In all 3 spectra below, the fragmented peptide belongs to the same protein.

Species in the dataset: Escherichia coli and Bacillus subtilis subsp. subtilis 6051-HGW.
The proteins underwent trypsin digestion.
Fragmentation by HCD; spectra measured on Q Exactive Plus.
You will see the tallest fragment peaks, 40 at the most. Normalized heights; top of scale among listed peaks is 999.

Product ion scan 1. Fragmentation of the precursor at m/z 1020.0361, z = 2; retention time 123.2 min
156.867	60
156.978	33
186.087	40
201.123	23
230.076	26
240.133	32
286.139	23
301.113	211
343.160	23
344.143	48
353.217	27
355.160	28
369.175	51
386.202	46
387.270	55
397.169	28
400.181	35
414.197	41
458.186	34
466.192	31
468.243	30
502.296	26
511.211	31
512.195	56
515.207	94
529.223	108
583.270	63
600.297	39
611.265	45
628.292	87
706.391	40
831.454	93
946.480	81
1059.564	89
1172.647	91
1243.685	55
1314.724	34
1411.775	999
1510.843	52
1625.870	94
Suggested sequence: ANDIDVPAALIDSEIDVLR
Estimated confidence: almost certain, 99%
Assignments: 186.087 -> b(2), 230.076 -> internal ND, 240.133 -> internal PAA, 301.113 -> b(3), 343.160 -> internal NDI, 344.143 -> internal DID, 353.217 -> internal PAAL, 386.202 -> a(4), 387.270 -> y(3), 397.169 -> b(4)-NH3, 414.197 -> b(4), 458.186 -> internal NDID, 502.296 -> y(4), 511.211 -> b(5)-H2O, 512.195 -> b(5)-NH3, 529.223 -> b(5), 600.297 -> a(6), 611.265 -> b(6)-NH3, 628.292 -> b(6), 706.391 -> y(13) 2+, 831.454 -> y(7), 946.480 -> y(8), 1059.564 -> y(9), 1172.647 -> y(10), 1243.685 -> y(11), 1314.724 -> y(12), 1411.775 -> y(13), 1510.843 -> y(14), 1625.870 -> y(15)

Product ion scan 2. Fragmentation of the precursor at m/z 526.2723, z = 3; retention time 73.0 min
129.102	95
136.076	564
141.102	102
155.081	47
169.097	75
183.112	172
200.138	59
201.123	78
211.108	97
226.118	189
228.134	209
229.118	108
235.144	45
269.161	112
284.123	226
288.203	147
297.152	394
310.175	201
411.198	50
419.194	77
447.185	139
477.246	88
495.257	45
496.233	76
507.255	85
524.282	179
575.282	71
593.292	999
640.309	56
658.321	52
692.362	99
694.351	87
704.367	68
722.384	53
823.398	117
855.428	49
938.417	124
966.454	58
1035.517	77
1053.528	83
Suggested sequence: INPAGAPTYVPGEYK
Estimated confidence: almost certain, 99%
Assignments: 129.102 -> y(1)-H2O, 136.076 -> imm Y, 141.102 -> internal PA-CO, 155.081 -> internal PG, 169.097 -> internal PA, 200.138 -> a(2), 211.108 -> b(2)-NH3, 226.118 -> internal PAG, 228.134 -> b(2), 284.123 -> internal PGE, 297.152 -> y(5) 2+, 310.175 -> y(2), 447.185 -> internal PGEY, 495.257 -> internal PAGAPT, 496.233 -> y(4), 507.255 -> b(6)-NH3, 524.282 -> b(6), 575.282 -> y(5)-H2O, 593.292 -> y(5), 692.362 -> y(6), 704.367 -> b(8)-H2O, 722.384 -> b(8), 855.428 -> y(7), 1035.517 -> y(9)-H2O, 1053.528 -> y(9)

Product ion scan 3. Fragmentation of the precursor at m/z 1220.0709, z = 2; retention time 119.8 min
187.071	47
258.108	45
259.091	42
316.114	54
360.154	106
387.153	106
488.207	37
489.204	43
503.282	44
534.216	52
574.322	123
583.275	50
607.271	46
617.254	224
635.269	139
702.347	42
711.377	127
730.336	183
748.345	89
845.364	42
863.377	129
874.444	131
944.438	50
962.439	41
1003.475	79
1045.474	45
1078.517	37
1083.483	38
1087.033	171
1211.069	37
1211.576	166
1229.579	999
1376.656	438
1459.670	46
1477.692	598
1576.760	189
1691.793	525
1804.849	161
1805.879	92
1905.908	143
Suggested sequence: AGEEFTIDVTFPEEYHAENLK
Estimated confidence: almost certain, 99%
Assignments: 187.071 -> internal GE, 258.108 -> b(3), 259.091 -> internal EE, 316.114 -> internal GEE, 387.153 -> b(4), 503.282 -> y(4), 534.216 -> b(5), 574.322 -> y(5), 607.271 -> a(6), 617.254 -> b(6)-H2O, 635.269 -> b(6), 711.377 -> y(6), 730.336 -> b(7)-H2O, 748.345 -> b(7), 845.364 -> b(8)-H2O, 863.377 -> b(8), 874.444 -> y(7), 944.438 -> b(9)-H2O, 962.439 -> b(9), 1003.475 -> y(8), 1045.474 -> b(10)-H2O, 1211.069 -> parent-H2O 2+, 1211.576 -> parent-NH3 2+, 1229.579 -> y(10), 1376.656 -> y(11), 1459.670 -> y(12)-H2O, 1477.692 -> y(12), 1576.760 -> y(13), 1691.793 -> y(14), 1804.849 -> y(15), 1905.908 -> y(16)

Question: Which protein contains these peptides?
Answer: Trigger factor (tig, P0A851, Escherichia coli).

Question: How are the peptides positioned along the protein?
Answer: INPAGAPTYVPGEYK (84-98), AGEEFTIDVTFPEEYHAENLK (207-227), ANDIDVPAALIDSEIDVLR (297-315).

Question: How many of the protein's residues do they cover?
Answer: Sequence coverage is 13% (55 of 432 residues).